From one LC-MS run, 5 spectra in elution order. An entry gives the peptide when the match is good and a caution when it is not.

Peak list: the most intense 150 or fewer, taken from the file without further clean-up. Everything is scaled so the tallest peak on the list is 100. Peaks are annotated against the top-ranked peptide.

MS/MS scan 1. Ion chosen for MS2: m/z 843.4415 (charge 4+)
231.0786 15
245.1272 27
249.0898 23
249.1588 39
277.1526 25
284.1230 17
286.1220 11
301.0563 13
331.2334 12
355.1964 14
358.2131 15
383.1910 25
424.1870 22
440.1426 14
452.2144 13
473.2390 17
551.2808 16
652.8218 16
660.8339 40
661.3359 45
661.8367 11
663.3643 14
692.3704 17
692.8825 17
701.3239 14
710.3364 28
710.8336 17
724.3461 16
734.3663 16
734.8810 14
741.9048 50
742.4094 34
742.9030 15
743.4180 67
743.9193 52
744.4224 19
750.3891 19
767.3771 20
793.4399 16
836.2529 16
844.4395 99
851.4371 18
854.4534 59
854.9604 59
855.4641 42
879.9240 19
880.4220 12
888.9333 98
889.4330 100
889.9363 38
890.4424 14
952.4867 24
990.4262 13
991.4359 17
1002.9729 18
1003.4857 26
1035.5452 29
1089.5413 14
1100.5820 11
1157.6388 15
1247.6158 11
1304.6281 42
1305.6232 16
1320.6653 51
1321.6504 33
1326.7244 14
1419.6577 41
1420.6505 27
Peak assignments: no assignments
Match: unassigned

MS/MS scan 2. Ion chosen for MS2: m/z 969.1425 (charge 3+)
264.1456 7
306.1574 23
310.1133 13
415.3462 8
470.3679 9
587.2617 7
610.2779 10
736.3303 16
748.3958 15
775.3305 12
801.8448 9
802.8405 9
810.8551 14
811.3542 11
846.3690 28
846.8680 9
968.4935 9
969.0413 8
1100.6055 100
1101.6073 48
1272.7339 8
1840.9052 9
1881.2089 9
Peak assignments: no assignments
Match: unknown

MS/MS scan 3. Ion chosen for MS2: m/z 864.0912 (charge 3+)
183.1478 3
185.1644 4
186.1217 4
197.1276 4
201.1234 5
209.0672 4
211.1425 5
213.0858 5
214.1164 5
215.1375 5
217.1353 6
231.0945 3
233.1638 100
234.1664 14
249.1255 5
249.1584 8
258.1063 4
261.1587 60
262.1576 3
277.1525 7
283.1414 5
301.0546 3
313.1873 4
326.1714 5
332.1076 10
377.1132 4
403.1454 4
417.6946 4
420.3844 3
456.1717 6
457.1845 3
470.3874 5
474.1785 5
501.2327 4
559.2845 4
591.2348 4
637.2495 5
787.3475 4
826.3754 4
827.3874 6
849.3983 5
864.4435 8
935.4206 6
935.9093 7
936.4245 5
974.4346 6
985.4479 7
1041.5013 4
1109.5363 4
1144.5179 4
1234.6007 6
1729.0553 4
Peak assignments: no assignments
Match: no reliable match

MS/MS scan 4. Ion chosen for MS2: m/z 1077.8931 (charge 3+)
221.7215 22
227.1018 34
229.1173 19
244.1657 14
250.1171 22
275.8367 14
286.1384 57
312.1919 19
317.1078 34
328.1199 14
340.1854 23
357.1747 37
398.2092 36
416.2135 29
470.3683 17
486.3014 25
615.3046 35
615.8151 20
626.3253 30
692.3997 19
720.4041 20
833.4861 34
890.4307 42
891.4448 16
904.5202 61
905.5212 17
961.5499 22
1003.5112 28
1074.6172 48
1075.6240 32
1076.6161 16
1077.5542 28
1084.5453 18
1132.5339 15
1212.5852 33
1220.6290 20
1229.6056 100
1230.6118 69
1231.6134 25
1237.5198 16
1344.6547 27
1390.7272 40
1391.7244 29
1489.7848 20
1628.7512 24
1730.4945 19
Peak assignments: no assignments
Match: none found

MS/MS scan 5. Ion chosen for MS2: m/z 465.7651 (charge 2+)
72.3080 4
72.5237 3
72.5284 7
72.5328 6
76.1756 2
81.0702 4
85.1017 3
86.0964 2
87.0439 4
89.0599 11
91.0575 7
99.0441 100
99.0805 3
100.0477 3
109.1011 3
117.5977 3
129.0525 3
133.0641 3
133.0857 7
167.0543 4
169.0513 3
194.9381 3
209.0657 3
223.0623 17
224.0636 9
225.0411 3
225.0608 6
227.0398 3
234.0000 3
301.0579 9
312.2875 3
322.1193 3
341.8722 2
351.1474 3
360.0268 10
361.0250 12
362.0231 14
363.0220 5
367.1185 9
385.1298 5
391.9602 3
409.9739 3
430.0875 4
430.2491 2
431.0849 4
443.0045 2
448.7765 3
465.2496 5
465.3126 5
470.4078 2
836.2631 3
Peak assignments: no assignments
Match: no peptide assigned

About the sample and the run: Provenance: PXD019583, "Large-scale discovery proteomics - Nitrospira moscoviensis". This sample is of Nitrospira moscoviensis origin. Experimental condition: run type: fraction series; strain: M-1; genome: NZ_CP011801.1; material: cells; medium: NOB mineral salts medium with nitrite; setting: membrane bioreactor, steady state; extract: soluble protein fraction, high pH reversed-phase fractionated; fraction: high pH fraction 7. enzyme=trypsin. The mass spectrometer was Q Exactive.